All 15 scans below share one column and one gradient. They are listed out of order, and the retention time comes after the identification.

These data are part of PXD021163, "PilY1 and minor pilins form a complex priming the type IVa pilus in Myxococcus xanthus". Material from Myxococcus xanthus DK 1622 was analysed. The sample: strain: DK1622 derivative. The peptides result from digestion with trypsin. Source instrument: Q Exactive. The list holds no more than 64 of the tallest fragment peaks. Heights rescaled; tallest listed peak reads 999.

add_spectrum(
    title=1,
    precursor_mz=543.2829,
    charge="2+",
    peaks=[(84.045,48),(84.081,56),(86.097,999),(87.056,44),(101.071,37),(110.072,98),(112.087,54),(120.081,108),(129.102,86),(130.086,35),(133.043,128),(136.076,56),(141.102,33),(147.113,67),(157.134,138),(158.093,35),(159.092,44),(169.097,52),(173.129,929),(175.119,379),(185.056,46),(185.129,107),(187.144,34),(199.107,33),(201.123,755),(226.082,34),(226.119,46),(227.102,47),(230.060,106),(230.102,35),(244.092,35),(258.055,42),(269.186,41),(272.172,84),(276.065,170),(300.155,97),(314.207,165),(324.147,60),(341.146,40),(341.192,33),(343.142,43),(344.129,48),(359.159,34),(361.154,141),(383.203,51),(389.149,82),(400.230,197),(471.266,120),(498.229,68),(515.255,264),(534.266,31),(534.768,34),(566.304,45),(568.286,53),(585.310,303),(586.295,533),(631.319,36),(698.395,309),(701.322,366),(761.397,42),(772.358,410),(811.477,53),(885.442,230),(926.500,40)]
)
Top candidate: SLLADAPQDR
Confidence: 99%
Also possible: none in contention
Identified fragments: 84.045 imm(Q-NH3), 86.097 imm(L/I), 101.071 imm(Q), 112.087 imm(R-NH3), 141.102 internal-AP-CO, 157.134 internal-LA-CO, 158.093 y1-NH3, 169.097 internal-AP, 173.129 a2, 175.119 y1, 185.129 internal-LA, 201.123 b2, 226.119 internal-PQ, 244.092 internal-QD, 300.155 internal-LAD, 314.207 b3, 341.146 internal-PQD, 498.229 y4-NH3, 515.255 y4, 534.768 precursor-NH3(2+), 568.286 y5-H2O, 586.295 y5, 701.322 y6, 772.358 y7, 885.442 y8
Retention time: 31.6 min

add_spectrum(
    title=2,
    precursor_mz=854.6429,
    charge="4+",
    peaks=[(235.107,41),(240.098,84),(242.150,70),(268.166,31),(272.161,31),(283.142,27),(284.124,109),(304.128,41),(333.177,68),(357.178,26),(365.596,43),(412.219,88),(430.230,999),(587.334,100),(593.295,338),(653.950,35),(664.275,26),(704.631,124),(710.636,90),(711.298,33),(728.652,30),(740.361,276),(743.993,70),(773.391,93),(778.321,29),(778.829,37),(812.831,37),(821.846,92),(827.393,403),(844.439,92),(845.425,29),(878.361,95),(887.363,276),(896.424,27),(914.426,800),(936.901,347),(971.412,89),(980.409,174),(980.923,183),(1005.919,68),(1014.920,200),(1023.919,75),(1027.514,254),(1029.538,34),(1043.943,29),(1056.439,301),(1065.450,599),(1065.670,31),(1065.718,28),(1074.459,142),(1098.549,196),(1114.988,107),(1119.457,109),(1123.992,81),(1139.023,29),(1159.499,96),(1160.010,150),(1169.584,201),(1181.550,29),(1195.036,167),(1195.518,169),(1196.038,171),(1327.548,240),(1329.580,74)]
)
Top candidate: SFMDGFRYDAHPMSMVSSTVAALSSFYPDAK
Confidence: 99%
Also possible: none in contention
Identified fragments: 235.107 b2, 242.150 internal-VAA, 272.161 internal-TVA, 284.124 internal-PDA, 333.177 y3, 412.219 y4-H2O, 430.230 y4, 593.295 y5, 653.950 b17(3+), 664.275 b11(2+), 740.361 y6, 778.321 b13(2+), 778.829 b13(2+) 13C, 812.831 b14-H2O(2+), 821.846 b14(2+), 827.393 y7, 878.361 b15-H2O(2+), 887.363 b15(2+), 896.424 y8-H2O, 914.426 y8, 936.901 b16(2+), 971.412 b17-H2O(2+), 980.409 b17(2+), 1014.920 b18-H2O(2+), 1023.919 b18(2+), 1027.514 y9, 1065.450 b19-H2O(2+), 1074.459 b19(2+), 1098.549 y10, 1114.988 b20-H2O(2+), 1119.457 b9, 1123.992 b20(2+), 1159.499 b21(2+), 1160.010 b21(2+) 13C, 1169.584 y11, 1195.036 b22(2+), 1327.548 b11, 1329.580 b25-H2O(2+)
Retention time: 114.4 min

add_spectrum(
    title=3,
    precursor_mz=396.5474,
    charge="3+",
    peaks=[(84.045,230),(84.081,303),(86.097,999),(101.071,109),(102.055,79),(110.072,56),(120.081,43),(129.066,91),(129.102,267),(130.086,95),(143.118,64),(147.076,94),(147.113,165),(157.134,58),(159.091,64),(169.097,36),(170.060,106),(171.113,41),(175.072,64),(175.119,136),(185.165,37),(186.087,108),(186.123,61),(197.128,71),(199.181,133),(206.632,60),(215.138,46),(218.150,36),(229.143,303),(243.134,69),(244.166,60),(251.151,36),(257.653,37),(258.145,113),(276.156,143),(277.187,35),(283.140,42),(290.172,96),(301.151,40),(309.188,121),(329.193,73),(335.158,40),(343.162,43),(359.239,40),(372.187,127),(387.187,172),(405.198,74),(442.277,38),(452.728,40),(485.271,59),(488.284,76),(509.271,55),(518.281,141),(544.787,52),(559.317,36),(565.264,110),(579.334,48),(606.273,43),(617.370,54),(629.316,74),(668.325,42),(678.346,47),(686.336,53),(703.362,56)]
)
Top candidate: GKDALGQLEEK
Confidence: 99%
Also possible: none in contention
Identified fragments: 84.045 imm(E-H2O), 84.081 imm(K-NH3), 86.097 imm(L/I), 101.071 imm(Q), 102.055 imm(E), 129.102 y1-H2O, 130.086 y1-NH3, 147.113 y1, 169.097 b2-NH3, 186.123 b2, 258.145 y2-H2O, 276.156 y2, 283.140 b3-H2O, 301.151 b3, 372.187 b4, 387.187 y3-H2O, 405.198 y3, 485.271 b5, 518.281 y4, 629.316 y5-NH3, 686.336 y6-NH3, 703.362 y6
Retention time: 23.7 min

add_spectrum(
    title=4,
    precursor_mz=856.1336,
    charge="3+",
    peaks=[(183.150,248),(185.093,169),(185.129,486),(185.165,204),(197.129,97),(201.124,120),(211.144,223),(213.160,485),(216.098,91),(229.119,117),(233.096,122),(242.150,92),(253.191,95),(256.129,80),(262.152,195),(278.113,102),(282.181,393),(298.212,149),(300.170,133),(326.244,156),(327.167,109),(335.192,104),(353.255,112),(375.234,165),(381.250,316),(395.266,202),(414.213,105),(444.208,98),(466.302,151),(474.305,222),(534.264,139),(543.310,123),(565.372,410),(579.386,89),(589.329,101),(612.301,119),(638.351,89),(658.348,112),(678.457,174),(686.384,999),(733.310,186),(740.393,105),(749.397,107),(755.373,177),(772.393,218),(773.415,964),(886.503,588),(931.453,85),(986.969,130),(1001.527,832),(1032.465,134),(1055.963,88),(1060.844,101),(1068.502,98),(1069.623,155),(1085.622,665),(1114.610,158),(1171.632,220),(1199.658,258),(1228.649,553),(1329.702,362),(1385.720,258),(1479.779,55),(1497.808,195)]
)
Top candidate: IAIPIAVYNNPATGGLDLSPDVISR
Confidence: 99%
Also possible: none in contention
Identified fragments: 183.150 internal-IP-CO, 185.093 internal-SP, 185.129 b2, 201.124 internal-LS, 211.144 internal-IP, 216.098 internal-TGG, 229.119 internal-LD, 262.152 y2, 278.113 internal-YN, 282.181 internal-AIP, 298.212 b3, 327.167 internal-PATG, 375.234 y3, 381.250 internal-PIAV, 395.266 b4, 474.305 y4, 579.386 b6, 589.329 y5, 678.457 b7, 686.384 y6, 740.393 y15-H2O(2+), 749.397 y15(2+), 773.415 y7, 886.503 y8, 1001.527 y9, 1114.610 y10, 1171.632 y11, 1228.649 y12, 1329.702 y13, 1479.779 y15-H2O, 1497.808 y15
Another precursor seems to contribute: LVIWNPQDLAIITSK (2+, m/z 856.00): 213.160 b2, 326.244 b3, 335.192 y3, 1085.622 y10, 1199.658 y11
Retention time: 102.6 min

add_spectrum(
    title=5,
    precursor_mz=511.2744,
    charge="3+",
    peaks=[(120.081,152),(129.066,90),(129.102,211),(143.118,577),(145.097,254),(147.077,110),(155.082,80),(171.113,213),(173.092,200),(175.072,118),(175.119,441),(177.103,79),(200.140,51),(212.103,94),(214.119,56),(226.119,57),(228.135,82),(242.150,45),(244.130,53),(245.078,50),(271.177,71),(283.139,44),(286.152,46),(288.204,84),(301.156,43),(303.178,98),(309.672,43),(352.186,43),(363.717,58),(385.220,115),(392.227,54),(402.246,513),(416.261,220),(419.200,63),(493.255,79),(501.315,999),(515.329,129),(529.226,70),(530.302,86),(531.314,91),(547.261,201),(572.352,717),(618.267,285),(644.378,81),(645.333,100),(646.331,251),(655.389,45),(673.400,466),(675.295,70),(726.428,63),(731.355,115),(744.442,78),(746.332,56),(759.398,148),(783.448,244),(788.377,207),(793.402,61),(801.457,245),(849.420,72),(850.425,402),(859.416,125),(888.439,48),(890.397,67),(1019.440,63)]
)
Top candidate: SSDKEALGATAVNIR
Confidence: 99%
Also possible: none in contention
Identified fragments: 129.066 internal-GA, 143.118 internal-LG-CO, 145.097 internal-AT-CO, 147.077 a2, 155.082 internal-AT-H2O, 171.113 internal-LG, 173.092 internal-AT, 175.072 b2, 175.119 y1, 200.140 internal-NI-CO, 214.119 internal-VN, 228.135 internal-NI, 242.150 internal-ALG, 244.130 internal-DK, 271.177 y2-NH3, 288.204 y2, 363.717 y7-H2O(2+), 385.220 y3-NH3, 392.227 y8-H2O(2+), 402.246 y3, 501.315 y4, 529.226 b5-H2O, 572.352 y5, 618.267 b6, 655.389 y6-H2O, 673.400 y6, 726.428 y7-H2O, 731.355 b7, 744.442 y7, 783.448 y8-H2O, 788.377 b8, 801.457 y8, 859.416 b9
Another precursor seems to contribute: FRDQVEDEVIQR (3+, m/z 511.93): 303.178 y2, 416.261 y3, 515.329 y4, 547.261 b4, 646.331 b5, 759.398 y6, 888.439 y7, 890.397 b7, 1019.440 b8
Retention time: 34.0 min

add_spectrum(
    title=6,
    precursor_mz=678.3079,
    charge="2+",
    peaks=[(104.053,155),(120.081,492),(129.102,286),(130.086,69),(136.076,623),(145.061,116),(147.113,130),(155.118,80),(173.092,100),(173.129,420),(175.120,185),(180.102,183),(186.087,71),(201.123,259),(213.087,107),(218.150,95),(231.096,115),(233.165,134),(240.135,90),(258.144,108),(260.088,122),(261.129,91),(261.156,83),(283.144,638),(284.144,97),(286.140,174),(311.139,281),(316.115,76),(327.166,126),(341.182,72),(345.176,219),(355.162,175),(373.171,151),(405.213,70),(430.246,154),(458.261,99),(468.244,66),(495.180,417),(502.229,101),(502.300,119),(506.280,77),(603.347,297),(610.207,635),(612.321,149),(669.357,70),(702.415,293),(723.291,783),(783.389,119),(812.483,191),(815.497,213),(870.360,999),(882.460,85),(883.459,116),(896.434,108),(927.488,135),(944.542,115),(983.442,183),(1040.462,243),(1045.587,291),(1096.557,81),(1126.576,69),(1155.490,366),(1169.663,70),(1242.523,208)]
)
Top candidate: LSDGLFLDC[Carbamidomethyl]C[Carbamidomethyl]R
Confidence: 99%
Also possible: none in contention
Identified fragments: 120.081 imm(F), 173.129 a2, 175.120 y1, 201.123 b2, 260.088 internal-SDG, 286.140 internal-DGL, 345.176 a4, 355.162 b4-H2O, 373.171 b4, 468.244 b5-H2O, 495.180 y3, 610.207 y4, 723.291 y5, 870.360 y6, 983.442 y7, 1040.462 y8, 1155.490 y9, 1242.523 y10
Another precursor seems to contribute: YFTELVTGQVAK (2+, m/z 678.36): 147.113 y1, 218.150 y2, 311.139 b2, 502.300 y5, 603.347 y6, 702.415 y7, 815.497 y8, 944.542 y9, 1045.587 y10
Retention time: 58.1 min

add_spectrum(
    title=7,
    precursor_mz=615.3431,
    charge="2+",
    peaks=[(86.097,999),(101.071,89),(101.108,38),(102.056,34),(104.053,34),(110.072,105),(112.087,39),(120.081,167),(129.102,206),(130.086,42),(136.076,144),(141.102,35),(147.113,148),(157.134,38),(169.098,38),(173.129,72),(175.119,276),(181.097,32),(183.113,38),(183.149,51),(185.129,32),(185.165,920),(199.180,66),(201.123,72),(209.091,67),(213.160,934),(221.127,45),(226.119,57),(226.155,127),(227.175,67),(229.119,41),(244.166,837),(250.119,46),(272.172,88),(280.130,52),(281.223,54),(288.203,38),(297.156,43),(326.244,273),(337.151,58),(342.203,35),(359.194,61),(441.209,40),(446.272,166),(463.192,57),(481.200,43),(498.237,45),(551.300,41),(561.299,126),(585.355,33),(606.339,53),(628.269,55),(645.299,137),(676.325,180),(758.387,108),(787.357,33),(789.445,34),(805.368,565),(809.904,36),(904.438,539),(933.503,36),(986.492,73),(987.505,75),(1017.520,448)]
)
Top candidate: VLLVEDDASLR
Confidence: 99%
Also possible: none in contention
Identified fragments: 86.097 imm(L/I), 102.056 imm(E), 112.087 imm(R-NH3), 173.129 internal-SL-CO, 175.119 y1, 183.113 internal-SL-H2O, 185.165 a2, 199.180 internal-LL-CO, 201.123 internal-SL, 213.160 b2, 227.175 internal-LL, 229.119 internal-VE, 288.203 y2, 326.244 b3, 342.203 internal-LVE, 446.272 y4, 561.299 y5, 606.339 precursor-H2O(2+), 676.325 y6, 787.357 y7-H2O, 805.368 y7, 904.438 y8, 1017.520 y9
Retention time: 53.3 min

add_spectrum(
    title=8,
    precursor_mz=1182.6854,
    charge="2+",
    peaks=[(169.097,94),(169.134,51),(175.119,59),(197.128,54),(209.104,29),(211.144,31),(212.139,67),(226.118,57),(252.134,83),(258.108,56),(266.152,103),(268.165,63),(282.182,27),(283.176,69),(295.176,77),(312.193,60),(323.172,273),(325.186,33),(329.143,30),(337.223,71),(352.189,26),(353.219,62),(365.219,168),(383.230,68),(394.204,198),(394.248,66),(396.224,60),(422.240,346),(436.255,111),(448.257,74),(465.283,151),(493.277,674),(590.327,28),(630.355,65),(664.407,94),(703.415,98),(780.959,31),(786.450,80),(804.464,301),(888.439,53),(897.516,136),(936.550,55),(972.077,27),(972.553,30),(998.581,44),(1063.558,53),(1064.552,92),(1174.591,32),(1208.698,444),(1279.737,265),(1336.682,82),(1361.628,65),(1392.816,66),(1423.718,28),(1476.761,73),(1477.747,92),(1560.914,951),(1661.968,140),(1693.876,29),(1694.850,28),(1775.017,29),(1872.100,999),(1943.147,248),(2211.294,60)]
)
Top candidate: GPPAVAPLTPAIAPLTPAVGSTPLR
Confidence: 98%
Also possible: none in contention
Identified fragments: 169.097 internal-PA, 175.119 y1, 211.144 internal-PL, 252.134 b3, 266.152 internal-PPA, 268.165 internal-PAV, 282.182 internal-APL, 295.176 a4, 312.193 internal-PLT, 323.172 b4, 325.186 internal-PAVG, 353.219 internal-PAIA, 365.219 internal-PPAV, 383.230 internal-APLT, 394.248 a5, 422.240 b5, 436.255 internal-PPAVA, 465.283 a6, 493.277 b6, 590.327 b7, 630.355 y6, 703.415 b8, 780.959 y16(2+), 786.450 b9-H2O, 804.464 b9, 897.516 y9, 936.550 y19(2+), 972.077 y20(2+), 972.553 b11, 1208.698 y12, 1279.737 y13, 1392.816 y14, 1560.914 y16, 1661.968 y17, 1872.100 y19, 1943.147 y20
Retention time: 94.9 min

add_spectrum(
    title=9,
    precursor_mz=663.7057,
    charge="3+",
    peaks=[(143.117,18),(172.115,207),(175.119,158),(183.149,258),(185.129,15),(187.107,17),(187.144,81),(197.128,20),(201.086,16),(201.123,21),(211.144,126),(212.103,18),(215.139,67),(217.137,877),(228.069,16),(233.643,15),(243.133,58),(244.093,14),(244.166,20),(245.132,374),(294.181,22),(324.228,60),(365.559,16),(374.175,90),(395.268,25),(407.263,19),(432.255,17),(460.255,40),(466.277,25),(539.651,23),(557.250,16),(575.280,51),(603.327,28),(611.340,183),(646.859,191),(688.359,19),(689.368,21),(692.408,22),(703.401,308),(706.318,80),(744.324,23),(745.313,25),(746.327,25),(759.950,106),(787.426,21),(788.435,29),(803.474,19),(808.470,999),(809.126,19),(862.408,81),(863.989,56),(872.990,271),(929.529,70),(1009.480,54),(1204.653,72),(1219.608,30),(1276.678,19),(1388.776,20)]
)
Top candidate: MLEPILAPFREFLGTVR
Confidence: 99%
Also possible: none in contention
Identified fragments: 175.119 y1, 183.149 internal-PI-CO, 185.129 internal-LA, 201.123 internal-TV, 211.144 internal-PI, 217.137 a2, 243.133 internal-LE, 245.132 b2, 324.228 internal-PIL, 374.175 b3, 395.268 internal-PILA, 432.255 y4, 611.340 y10(2+), 646.859 y11(2+), 692.408 y6, 703.401 y12(2+), 759.950 y13(2+), 808.470 y14(2+), 863.989 y15-H2O(2+), 872.990 y15(2+), 929.529 y16(2+), 1204.653 y10-NH3, 1388.776 y12-NH3
Another precursor seems to contribute: TLSTALSVPLFGVMDAVDR (3+, m/z 664.69): 215.139 b2, 460.255 y4, 575.280 y5, 706.318 y6, 862.408 y8, 1009.480 y9, 1219.608 y11
Retention time: 116.1 min

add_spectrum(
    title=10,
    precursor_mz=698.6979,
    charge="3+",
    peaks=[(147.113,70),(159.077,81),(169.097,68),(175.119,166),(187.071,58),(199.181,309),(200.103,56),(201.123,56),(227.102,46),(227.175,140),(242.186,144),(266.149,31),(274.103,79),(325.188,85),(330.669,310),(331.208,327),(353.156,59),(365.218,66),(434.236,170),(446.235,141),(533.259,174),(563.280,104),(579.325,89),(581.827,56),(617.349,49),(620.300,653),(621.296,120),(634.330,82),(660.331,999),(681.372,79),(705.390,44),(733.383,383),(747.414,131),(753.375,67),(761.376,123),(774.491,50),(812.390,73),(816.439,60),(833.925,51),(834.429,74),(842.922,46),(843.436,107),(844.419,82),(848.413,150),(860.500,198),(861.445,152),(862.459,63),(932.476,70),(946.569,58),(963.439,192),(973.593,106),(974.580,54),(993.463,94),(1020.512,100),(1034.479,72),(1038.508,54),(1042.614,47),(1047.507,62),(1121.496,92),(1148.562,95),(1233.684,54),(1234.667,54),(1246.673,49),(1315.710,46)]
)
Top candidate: LISQHPALLSADSTPESTAR
Confidence: 99%
Also possible: none in contention
Identified fragments: 159.077 internal-SA, 169.097 internal-PA, 175.119 y1, 187.071 internal-AD, 199.181 a2, 201.123 internal-IS, 227.102 internal-PE, 227.175 b2, 274.103 internal-SAD, 330.669 y6(2+), 353.156 internal-SQH, 434.236 y4, 563.280 y5, 579.325 b5, 660.331 y6, 747.414 b7, 761.376 y7, 848.413 y8, 860.500 b8, 963.439 y9, 1034.479 y10, 1042.614 b10-H2O, 1121.496 y11, 1246.673 b12, 1315.710 b13-H2O
Retention time: 43.3 min

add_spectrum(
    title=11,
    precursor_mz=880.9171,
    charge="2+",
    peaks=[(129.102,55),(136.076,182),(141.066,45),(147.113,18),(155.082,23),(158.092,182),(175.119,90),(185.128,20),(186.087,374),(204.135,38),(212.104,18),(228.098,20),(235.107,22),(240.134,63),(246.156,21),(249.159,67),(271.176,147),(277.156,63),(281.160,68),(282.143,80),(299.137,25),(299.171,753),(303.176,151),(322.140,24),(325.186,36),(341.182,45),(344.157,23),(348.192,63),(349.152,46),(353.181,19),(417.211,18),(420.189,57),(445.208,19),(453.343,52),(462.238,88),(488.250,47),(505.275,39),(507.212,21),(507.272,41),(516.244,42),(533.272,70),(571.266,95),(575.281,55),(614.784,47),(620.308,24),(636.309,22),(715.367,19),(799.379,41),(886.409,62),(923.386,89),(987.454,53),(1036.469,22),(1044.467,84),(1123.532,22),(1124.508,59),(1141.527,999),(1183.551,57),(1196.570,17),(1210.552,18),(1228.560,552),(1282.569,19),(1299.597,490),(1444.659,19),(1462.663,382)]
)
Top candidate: NALYASPGTSYENFAR
Confidence: 99%
Also possible: none in contention
Identified fragments: 136.076 imm(Y), 155.082 internal-PG, 158.092 a2, 175.119 y1, 185.128 internal-AL, 186.087 b2, 235.107 internal-YA, 246.156 y2, 249.159 internal-LY-CO, 271.176 a3, 277.156 internal-LY, 281.160 b3-H2O, 282.143 b3-NH3, 299.171 b3, 322.140 internal-YAS, 348.192 internal-ALY, 445.208 b4-NH3, 462.238 b4, 505.275 a5, 507.272 y4, 516.244 b5-NH3, 533.272 b5, 571.266 y10(2+), 614.784 y11(2+), 620.308 b6, 636.309 y5, 799.379 y6, 886.409 y7, 987.454 y8, 1044.467 y9, 1124.508 y10-NH3, 1141.527 y10, 1210.552 y11-H2O, 1228.560 y11, 1282.569 y12-NH3, 1299.597 y12, 1444.659 y13-H2O, 1462.663 y13
Retention time: 54.2 min

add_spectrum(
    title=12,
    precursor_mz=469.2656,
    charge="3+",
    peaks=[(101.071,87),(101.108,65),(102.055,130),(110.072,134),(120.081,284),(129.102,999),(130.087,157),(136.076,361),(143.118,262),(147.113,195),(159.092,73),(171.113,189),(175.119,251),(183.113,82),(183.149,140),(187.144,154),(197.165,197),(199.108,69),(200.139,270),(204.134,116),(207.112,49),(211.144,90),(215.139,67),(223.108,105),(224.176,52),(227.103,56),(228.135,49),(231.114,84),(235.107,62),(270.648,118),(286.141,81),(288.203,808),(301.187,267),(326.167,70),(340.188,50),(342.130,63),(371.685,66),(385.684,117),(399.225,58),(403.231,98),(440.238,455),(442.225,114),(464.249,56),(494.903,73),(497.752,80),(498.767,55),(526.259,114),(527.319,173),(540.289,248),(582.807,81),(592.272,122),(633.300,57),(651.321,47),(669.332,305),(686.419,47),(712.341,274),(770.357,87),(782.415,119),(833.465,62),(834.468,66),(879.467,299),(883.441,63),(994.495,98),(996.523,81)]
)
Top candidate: KIGIDPLEHDIR
Confidence: 99%
Also possible: none in contention
Identified fragments: 101.108 a1, 102.055 imm(E), 110.072 imm(H), 175.119 y1, 224.176 b2-H2O, 270.648 y4(2+), 286.141 internal-GID, 288.203 y2, 326.167 y5-H2O(2+), 340.188 internal-PLE, 399.225 internal-IGID, 403.231 y3, 440.238 y7(2+), 497.752 y8(2+), 527.319 b5, 540.289 y4, 582.807 y10(2+), 592.272 internal-PLEHD, 651.321 y5-H2O, 669.332 y5, 782.415 y6, 879.467 y7, 994.495 y8
Another precursor seems to contribute: TYRPDHLIPEDAYPGK (4+, m/z 468.74): 147.113 y1, 204.134 y2, 301.187 y3, 464.249 y4, 633.300 b5, 770.357 b6, 883.441 b7, 996.523 b8
Retention time: 42.8 min

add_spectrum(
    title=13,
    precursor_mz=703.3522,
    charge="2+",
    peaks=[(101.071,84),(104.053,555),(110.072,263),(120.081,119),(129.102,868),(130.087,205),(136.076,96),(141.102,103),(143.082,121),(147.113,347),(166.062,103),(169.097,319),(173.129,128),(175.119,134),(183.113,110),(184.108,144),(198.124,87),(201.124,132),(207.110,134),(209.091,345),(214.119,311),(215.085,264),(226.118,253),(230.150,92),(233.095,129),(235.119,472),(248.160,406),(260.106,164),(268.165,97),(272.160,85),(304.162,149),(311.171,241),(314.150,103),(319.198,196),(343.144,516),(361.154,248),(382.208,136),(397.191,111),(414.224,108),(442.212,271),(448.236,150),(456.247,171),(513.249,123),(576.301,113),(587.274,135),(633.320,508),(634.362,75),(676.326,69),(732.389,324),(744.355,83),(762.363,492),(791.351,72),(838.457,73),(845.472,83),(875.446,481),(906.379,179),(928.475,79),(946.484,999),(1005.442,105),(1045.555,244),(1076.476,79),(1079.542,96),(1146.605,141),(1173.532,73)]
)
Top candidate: GAMTVALEGGAEATK
Confidence: 99%
Also possible: none in contention
Identified fragments: 101.071 a2, 104.053 imm(M), 129.102 y1-H2O, 130.087 y1-NH3, 147.113 y1, 173.129 internal-TV-CO, 183.113 internal-TV-H2O, 201.124 internal-TV, 215.085 internal-MT-H2O, 230.150 y2-H2O, 233.095 internal-MT, 248.160 y2, 260.106 b3, 272.160 internal-TVA, 319.198 y3, 343.144 b4-H2O, 361.154 b4, 442.212 b5-H2O, 448.236 y4, 513.249 b6-H2O, 576.301 y6, 633.320 y7, 744.355 y8-H2O, 762.363 y8, 875.446 y9, 928.475 y10-H2O, 946.484 y10, 1045.555 y11, 1146.605 y12
Retention time: 42.4 min

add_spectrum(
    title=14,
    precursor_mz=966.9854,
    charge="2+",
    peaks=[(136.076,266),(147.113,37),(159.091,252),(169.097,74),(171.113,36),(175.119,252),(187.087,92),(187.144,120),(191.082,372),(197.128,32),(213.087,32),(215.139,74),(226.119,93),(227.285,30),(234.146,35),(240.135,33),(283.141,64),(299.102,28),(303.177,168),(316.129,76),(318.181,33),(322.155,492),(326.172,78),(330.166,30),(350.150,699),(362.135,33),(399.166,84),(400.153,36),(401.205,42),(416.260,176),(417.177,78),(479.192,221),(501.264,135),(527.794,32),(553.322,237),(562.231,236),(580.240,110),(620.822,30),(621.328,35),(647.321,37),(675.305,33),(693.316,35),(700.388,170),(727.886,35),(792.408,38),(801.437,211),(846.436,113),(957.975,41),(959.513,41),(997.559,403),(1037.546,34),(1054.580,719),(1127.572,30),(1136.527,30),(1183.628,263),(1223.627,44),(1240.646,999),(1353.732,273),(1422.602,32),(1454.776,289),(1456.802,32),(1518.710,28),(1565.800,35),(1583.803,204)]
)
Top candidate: YWETLGEGPVTFHLQR
Confidence: 99%
Also possible: none in contention
Identified fragments: 136.076 imm(Y), 159.091 imm(W), 171.113 internal-LG, 175.119 y1, 187.144 internal-TL-CO, 197.128 internal-PV, 215.139 internal-TL, 303.177 y2, 316.129 internal-WE, 322.155 a2, 350.150 b2, 399.166 internal-WET-H2O, 401.205 internal-ETLG, 416.260 y3, 417.177 internal-WET, 479.192 b3, 527.794 y9(2+), 553.322 y4, 562.231 b4-H2O, 580.240 b4, 620.822 y11(2+), 621.328 y11(2+) 13C, 700.388 y5, 727.886 y13(2+), 792.408 y14(2+), 801.437 y6, 957.975 precursor-H2O(2+), 997.559 y8, 1037.546 y9-NH3, 1054.580 y9, 1183.628 y10, 1223.627 y11-NH3, 1240.646 y11, 1353.732 y12, 1454.776 y13, 1565.800 y14-H2O
Retention time: 74.7 min

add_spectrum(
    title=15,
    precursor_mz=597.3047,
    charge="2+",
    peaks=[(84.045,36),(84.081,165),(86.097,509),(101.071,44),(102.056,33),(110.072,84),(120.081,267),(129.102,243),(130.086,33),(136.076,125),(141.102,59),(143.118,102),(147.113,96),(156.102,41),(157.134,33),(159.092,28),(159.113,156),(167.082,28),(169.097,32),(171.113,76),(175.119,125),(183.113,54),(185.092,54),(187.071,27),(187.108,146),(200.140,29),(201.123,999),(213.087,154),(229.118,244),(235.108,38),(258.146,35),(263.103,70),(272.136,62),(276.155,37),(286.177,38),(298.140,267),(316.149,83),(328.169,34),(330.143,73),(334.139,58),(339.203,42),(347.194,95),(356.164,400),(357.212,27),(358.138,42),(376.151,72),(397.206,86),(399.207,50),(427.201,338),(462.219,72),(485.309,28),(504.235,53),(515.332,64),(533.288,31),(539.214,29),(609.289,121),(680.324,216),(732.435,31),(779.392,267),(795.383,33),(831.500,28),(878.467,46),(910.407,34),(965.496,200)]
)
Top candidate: DISVVAFDAEK
Confidence: 99%
Also possible: none in contention
Identified fragments: 84.045 imm(E-H2O), 84.081 imm(K-NH3), 86.097 imm(L/I), 102.056 imm(E), 120.081 imm(F), 129.102 y1-H2O, 130.086 y1-NH3, 143.118 internal-VA-CO, 147.113 y1, 159.113 internal-SV-CO, 169.097 internal-SV-H2O, 171.113 internal-VA, 187.071 internal-DA, 187.108 internal-SV, 201.123 a2, 229.118 b2, 235.108 internal-FD-CO, 258.146 y2-H2O, 263.103 internal-FD, 276.155 y2, 286.177 internal-SVV, 298.140 b3-H2O, 316.149 b3, 334.139 internal-AFD, 347.194 y3, 357.212 internal-SVVA, 397.206 b4-H2O, 462.219 y4, 609.289 y5, 680.324 y6, 779.392 y7, 878.467 y8, 965.496 y9
Retention time: 57.9 min